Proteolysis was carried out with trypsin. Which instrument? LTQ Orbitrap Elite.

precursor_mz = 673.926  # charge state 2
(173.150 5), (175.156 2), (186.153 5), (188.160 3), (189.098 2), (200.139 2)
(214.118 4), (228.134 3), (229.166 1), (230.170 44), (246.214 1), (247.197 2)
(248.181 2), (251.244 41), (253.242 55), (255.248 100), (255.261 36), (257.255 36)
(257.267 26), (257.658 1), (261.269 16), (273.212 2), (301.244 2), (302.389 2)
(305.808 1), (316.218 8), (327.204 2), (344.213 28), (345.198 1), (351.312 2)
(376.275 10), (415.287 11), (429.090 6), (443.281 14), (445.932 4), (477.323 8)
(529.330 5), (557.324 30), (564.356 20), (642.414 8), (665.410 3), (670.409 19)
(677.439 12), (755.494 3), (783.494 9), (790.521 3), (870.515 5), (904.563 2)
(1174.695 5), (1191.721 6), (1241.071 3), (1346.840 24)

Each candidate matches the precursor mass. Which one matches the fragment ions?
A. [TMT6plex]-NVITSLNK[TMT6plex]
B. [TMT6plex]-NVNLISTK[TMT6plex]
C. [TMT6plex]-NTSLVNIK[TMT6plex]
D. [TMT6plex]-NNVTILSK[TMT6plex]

Choice B, [TMT6plex]-NVNLISTK[TMT6plex].

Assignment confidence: 0.99
Assignments: {"230.170": "tag ion", "316.218": "a1+", "327.204": "VNL internal", "344.213": "b1+", "376.275": "y1+", "415.287": "a2+", "443.281": "b2+", "477.323": "y2+", "529.330": "a3+", "557.324": "b3+", "564.356": "y3+", "642.414": "a4+", "665.410": "prec-NH3++", "670.409": "b4+", "677.439": "y4+", "755.494": "a5+", "783.494": "b5+", "790.521": "y5+", "904.563": "y6+", "1346.840": "prec+"}